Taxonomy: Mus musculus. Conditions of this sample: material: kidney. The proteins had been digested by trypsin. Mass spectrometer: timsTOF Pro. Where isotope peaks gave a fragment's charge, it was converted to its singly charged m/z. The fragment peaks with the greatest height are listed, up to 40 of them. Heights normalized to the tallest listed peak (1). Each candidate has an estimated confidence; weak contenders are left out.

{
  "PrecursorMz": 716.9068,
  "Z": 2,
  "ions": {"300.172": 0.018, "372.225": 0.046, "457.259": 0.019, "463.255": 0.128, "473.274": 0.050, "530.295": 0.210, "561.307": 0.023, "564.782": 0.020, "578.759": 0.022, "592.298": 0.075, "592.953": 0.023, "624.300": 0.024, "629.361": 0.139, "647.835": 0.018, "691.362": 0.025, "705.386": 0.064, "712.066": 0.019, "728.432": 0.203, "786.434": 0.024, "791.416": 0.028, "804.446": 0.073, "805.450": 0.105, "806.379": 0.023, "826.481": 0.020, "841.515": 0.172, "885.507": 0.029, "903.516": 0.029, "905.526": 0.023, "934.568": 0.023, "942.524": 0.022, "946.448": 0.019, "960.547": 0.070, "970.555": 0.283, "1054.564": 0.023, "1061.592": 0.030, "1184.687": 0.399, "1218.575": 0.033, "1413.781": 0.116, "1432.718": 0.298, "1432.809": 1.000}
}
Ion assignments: y3 (372.23), b3 (463.26), y4 (473.27), y5 (530.30), b4 (592.30), y6 (629.36), b5 (705.39), y7 (728.43), b6-18 (786.43), b6 (804.45), y8 (841.52), b7-18 (885.51), b7 (903.52), b8-18 (942.52), b8 (960.55), y9 (970.56), b9 (1061.59), y10 (1184.69), p (1432.81)
ID: TFK(+86.04)EIVVGTPQK
Certainty: fairly high, 90%
Theoretical neutral mass: 1431.7973 Da
Precursor mass error: +1.2 ppm
Share of listed intensity explained: 77%
Bonds covered: 8 of 11
From protein: Nuclear pore membrane glycoprotein 210 (Nup210, Q9QY81)
Organism: Mus musculus
Observed mass: 1431.799 Da